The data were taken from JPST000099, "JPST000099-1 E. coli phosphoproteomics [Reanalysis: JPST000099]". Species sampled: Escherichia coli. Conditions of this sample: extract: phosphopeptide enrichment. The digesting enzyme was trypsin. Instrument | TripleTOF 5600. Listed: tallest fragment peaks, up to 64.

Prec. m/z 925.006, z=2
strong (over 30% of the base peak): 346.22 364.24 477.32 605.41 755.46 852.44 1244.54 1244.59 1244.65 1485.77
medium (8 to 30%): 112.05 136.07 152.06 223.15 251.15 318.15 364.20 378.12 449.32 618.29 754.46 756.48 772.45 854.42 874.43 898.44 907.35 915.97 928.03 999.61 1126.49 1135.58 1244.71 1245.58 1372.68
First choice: HILLKPSPIMTDEQAR (90%)
Elemental formula: C81H137N23O24S
Calculated mass: 1847.9928 Da
Intensity explained: 43%
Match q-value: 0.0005
Peak annotations:
618.29	y5
1244.59	y11
1372.68	y12
1485.77	y13
251.15	b2
364.24	b3
477.32	b4
605.41	b5
346.22	b3-18
223.15	a2